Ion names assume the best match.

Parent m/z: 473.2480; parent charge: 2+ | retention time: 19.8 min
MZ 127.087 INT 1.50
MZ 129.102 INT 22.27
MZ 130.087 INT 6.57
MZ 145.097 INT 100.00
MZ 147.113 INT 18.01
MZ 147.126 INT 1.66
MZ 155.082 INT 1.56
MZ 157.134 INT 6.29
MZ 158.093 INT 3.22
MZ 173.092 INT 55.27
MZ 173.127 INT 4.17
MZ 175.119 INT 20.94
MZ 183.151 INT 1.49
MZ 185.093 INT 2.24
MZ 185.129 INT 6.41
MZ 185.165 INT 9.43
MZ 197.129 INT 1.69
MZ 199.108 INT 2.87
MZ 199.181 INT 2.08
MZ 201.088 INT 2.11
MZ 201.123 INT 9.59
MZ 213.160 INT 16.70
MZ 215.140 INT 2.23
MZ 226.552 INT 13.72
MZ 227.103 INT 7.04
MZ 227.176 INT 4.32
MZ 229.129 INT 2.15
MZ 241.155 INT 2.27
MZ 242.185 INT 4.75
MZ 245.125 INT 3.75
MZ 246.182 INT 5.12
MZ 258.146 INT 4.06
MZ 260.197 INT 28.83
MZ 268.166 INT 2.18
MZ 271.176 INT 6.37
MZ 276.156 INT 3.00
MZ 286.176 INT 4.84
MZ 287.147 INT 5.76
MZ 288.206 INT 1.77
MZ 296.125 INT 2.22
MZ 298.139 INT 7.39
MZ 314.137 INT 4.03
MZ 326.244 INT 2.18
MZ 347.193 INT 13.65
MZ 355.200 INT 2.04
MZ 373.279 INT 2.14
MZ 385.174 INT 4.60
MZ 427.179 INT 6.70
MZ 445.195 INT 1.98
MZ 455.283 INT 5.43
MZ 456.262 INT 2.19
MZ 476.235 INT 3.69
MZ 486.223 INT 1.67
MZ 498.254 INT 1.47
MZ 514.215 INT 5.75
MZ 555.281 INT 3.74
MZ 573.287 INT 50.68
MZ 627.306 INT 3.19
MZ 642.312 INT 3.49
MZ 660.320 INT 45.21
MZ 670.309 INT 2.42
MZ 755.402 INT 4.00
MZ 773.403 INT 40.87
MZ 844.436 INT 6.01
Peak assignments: {"y1-H2O": 129.102, "y1-NH3": 130.087, "a2": 145.097, "y1": 147.113, "b2-H2O": 155.082, "AL-CO internal": 157.134, "b2": 173.092, "LS-CO internal": 173.127, "SP internal": 185.093, "AL internal": 185.129, "PE-CO internal": 199.108, "EA internal": 201.088, "LS internal": 201.123, "PE internal": 227.103, "y2-H2O": 258.146, "b3-H2O": 268.166, "y2": 276.156, "b3": 286.176, "y5++": 287.147, "SPE-H2O internal": 296.125, "PEA internal": 298.139, "SPE internal": 314.137, "y3": 347.193, "b4-H2O": 355.200, "SPEA internal": 385.174, "PEAE internal": 427.179, "y4": 476.235, "y5-H2O": 555.281, "y5": 573.287, "y6-H2O": 642.312, "y6": 660.320, "y7": 773.403, "y8": 844.436}
Call: TALSPEAEK
Reliability: very strong, 99%
Modifications: none | Formula: C40H68N10O16 | Calculated monoisotopic mass: 944.4815 Da | Error: -0.0 ppm | Matched intensity: 73% | Termini: one end was not made by the enzyme | Residues the ladder does not order: none

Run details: The sample derives from Fervidobacterium pennivorans DSM 9078. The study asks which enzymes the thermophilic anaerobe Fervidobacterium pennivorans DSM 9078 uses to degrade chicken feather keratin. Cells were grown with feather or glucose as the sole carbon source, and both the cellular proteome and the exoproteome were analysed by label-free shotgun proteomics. Experimental condition: strain: DSM 9078; genome: CP003260. Protein cleavage by trypsin. Data acquired on Orbitrap Exploris 480.